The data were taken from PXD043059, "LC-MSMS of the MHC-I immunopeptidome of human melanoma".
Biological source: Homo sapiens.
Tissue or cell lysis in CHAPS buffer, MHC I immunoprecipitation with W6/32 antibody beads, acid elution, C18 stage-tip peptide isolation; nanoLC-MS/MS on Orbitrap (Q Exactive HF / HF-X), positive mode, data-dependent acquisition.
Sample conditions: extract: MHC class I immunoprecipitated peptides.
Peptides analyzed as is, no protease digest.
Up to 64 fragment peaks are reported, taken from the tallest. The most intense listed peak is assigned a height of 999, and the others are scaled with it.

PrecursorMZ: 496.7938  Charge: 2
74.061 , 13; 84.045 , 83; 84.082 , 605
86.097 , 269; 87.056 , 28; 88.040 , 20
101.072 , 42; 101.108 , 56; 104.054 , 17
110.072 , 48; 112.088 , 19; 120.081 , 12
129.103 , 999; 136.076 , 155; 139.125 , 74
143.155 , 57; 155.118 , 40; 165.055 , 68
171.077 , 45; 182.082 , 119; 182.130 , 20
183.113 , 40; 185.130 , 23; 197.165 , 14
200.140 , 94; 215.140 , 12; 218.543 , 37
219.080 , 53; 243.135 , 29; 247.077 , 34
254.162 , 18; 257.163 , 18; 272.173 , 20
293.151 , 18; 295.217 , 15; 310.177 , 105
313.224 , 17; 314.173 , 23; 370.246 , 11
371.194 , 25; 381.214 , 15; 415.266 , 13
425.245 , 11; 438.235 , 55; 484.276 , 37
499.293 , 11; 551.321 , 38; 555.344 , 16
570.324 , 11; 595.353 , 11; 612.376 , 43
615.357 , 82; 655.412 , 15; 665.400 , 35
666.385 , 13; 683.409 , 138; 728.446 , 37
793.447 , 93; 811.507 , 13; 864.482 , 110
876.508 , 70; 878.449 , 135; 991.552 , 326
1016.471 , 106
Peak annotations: 182.082 is y1 | 310.177 is y2 | 381.214 is y3 | 438.235 is y4 | 551.321 is y5 | 793.447 is y7 | 864.482 is y8 | 200.140 is b2 | 313.224 is b3 | 555.344 is b5 | 612.376 is b6 | 683.409 is b7 | 811.507 is b8 | 293.151 is y2-NH3 | 182.130 is b2-H2O | 183.113 is b2-NH3 | 295.217 is b3-H2O | 425.245 is b4-NH3 | 595.353 is b6-NH3 | 665.400 is b7-H2O | 666.385 is b7-NH3 | 101.108 is a1 | 655.412 is a7 | 257.163 is internal GAK | 314.173 is internal ALE | 370.246 is internal LGAK | 371.194 is internal ELGA | 84.045 is imm(E-H2O) | 84.082 is imm(K-NH3) | 86.097 is imm(L/I) | 136.076 is imm(Y)
Proposed peptides:
  KALELGAKY (0.99)
Elemental formula: C46H77N11O13
Precursor error: +2.8 ppm
Bond coverage: 8 of 8
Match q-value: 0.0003
Source protein: DNA repair protein XRCC1 (XRCC1, P18887)
Location: 341-349